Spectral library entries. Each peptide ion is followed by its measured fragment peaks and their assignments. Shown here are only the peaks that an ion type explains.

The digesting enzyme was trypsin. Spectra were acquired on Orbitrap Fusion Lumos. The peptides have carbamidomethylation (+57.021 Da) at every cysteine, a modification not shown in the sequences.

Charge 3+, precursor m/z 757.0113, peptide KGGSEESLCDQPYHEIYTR
- Masse 101.071, Int. 4 "imm. Q"
- Masse 110.071, Int. 11 "imm. H"
- Masse 133.043, Int. 8 "imm. C(cam)"
- Masse 175.119, Int. 11 "y1"
- Masse 186.122, Int. 3 "b2"
- Masse 267.106, Int. 3 "HE internal"
- Masse 276.064, Int. 8 "CD internal"
- Masse 276.166, Int. 4 "y2"
- Masse 404.122, Int. 6 "CDQ internal"
- Masse 422.201, Int. 3 "y3-NH3"
- Masse 439.229, Int. 17 "y3"
- Masse 459.221, Int. 4 "b5"
- Masse 527.227, Int. 5 "PYHE internal"
- Masse 552.314, Int. 26 "y4"
- Masse 588.261, Int. 9 "b6"
- Masse 594.793, Int. 13 "y9-H2O++"
- Masse 657.282, Int. 5 "b7-H2O"
- Masse 661.311, Int. 2 "y10++"
- Masse 663.343, Int. 2 "y5-H2O"
- Masse 675.293, Int. 12 "b7"
- Masse 681.356, Int. 41 "y5"
- Masse 741.328, Int. 6 "y11++"
- Masse 760.381, Int. 3 "a8"
- Masse 770.369, Int. 4 "b8-H2O"
- Masse 788.376, Int. 26 "b8"
- Masse 794.830, Int. 3 "b14++"
- Masse 818.414, Int. 75 "y6"
- Masse 948.411, Int. 9 "b9"
- Masse 981.477, Int. 33 "y7"
- Masse 1042.461, Int. 4 "y17++"
- Masse 1045.421, Int. 5 "b10-H2O"
- Masse 1063.433, Int. 37 "b10"
- Masse 1078.529, Int. 100 "y8"
- Masse 1174.455, Int. 3 "b11-NH3"
- Masse 1189.565, Int. 58 "y9-NH3"
- Masse 1191.492, Int. 20 "b11"
- Masse 1206.586, Int. 9 "y9"
- Masse 1321.623, Int. 5 "y10"
- Masse 1451.601, Int. 3 "b13"
- Masse 1481.646, Int. 10 "y11"
- Masse 1594.729, Int. 5 "y12"
- Masse 1681.760, Int. 9 "y13"
- Masse 1792.789, Int. 4 "y14-H2O"
- Masse 1810.814, Int. 4 "y14"
- Masse 2140.920, Int. 24 "y18"
Assignment confidence: 99%

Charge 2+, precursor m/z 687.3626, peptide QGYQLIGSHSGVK
- Masse 101.071, Int. 13 "a1"
- Masse 110.071, Int. 8 "imm. H"
- Masse 129.102, Int. 22 "y1-H2O"
- Masse 130.086, Int. 7 "y1-NH3"
- Masse 136.076, Int. 36 "imm. Y"
- Masse 147.112, Int. 11 "y1"
- Masse 168.076, Int. 14 "b2-H2O"
- Masse 169.060, Int. 6 "b2-NH3"
- Masse 186.087, Int. 17 "b2"
- Masse 292.130, Int. 19 "YQ internal"
- Masse 303.200, Int. 8 "y3"
- Masse 331.141, Int. 5 "b3-H2O"
- Masse 332.121, Int. 22 "b3-NH3"
- Masse 349.150, Int. 51 "b3"
- Masse 390.234, Int. 21 "y4"
- Masse 459.199, Int. 8 "b4-H2O"
- Masse 460.180, Int. 49 "b4-NH3"
- Masse 462.232, Int. 5 "GYQL internal"
- Masse 477.208, Int. 7 "b4"
- Masse 527.292, Int. 8 "y5"
- Masse 572.284, Int. 8 "b5-H2O"
- Masse 573.270, Int. 16 "b5-NH3"
- Masse 605.300, Int. 4 "b12-H2O++"
- Masse 614.325, Int. 11 "y6"
- Masse 653.333, Int. 9 "y7-H2O"
- Masse 671.346, Int. 100 "y7"
- Masse 685.363, Int. 9 "b6-H2O"
- Masse 766.417, Int. 4 "y8-H2O"
- Masse 784.429, Int. 77 "y8"
- Masse 897.511, Int. 52 "y9"
- Masse 1007.563, Int. 4 "y10-H2O"
- Masse 1008.542, Int. 18 "y10-NH3"
- Masse 1025.577, Int. 17 "y10"
- Masse 1110.526, Int. 17 "b11-H2O"
- Masse 1188.633, Int. 7 "y11"
Assignment confidence: 99%

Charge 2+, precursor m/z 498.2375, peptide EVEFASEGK
- Masse 102.055, Int. 46 "a1"
- Masse 120.081, Int. 53 "imm. F"
- Masse 129.102, Int. 15 "y1-H2O"
- Masse 130.086, Int. 3 "y1-NH3"
- Masse 147.113, Int. 10 "y1"
- Masse 159.075, Int. 4 "AS internal"
- Masse 186.124, Int. 8 "y2-H2O"
- Masse 191.118, Int. 6 "FA-CO internal"
- Masse 199.071, Int. 5 "SE-H2O internal"
- Masse 201.123, Int. 100 "a2"
- Masse 204.134, Int. 62 "y2"
- Masse 211.108, Int. 36 "b2-H2O"
- Masse 217.082, Int. 7 "SE internal"
- Masse 219.112, Int. 5 "FA internal"
- Masse 229.118, Int. 18 "b2"
- Masse 249.124, Int. 10 "EF-CO internal"
- Masse 259.108, Int. 7 "EF-H2O internal"
- Masse 277.118, Int. 9 "EF internal"
- Masse 315.165, Int. 23 "y3-H2O"
- Masse 330.145, Int. 5 "EFA-H2O internal"
- Masse 333.177, Int. 24 "y3"
- Masse 340.148, Int. 32 "b3-H2O"
- Masse 348.154, Int. 4 "EFA internal"
- Masse 402.198, Int. 5 "y4-H2O"
- Masse 420.208, Int. 85 "y4"
- Masse 473.234, Int. 7 "y5-H2O"
- Masse 487.218, Int. 5 "b4-H2O"
- Masse 491.245, Int. 97 "y5"
- Masse 620.300, Int. 5 "y6-H2O"
- Masse 638.314, Int. 81 "y6"
- Masse 749.346, Int. 35 "y7-H2O"
- Masse 767.355, Int. 80 "y7"
- Masse 866.418, Int. 3 "y8"
Assignment confidence: 99%